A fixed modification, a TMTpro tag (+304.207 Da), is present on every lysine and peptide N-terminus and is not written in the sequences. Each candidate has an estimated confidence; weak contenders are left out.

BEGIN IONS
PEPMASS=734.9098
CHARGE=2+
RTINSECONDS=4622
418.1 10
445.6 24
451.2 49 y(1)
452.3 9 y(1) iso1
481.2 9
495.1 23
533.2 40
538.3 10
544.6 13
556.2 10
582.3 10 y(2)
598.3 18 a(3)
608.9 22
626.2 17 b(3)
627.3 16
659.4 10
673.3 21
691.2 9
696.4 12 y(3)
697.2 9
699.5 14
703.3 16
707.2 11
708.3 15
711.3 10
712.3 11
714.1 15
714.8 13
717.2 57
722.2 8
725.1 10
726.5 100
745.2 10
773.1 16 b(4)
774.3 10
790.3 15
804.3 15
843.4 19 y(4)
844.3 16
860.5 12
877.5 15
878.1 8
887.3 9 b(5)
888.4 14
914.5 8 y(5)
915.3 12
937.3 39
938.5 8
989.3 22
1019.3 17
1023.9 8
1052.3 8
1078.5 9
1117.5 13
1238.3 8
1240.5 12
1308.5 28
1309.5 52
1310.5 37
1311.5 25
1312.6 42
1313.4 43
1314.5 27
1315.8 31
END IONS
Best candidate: SYAFNMK (confidence 70%)

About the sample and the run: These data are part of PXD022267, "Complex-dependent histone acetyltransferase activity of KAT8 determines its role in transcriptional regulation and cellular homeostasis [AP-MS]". This one is from Homo sapiens. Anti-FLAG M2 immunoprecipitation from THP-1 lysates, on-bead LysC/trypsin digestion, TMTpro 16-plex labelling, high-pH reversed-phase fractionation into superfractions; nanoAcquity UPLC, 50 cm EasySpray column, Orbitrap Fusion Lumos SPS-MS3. The proteins underwent trypsin digestion. Spectra from Orbitrap Fusion Lumos, fragmentation method CID. Fragment m/z values are accurate only to about 0.5.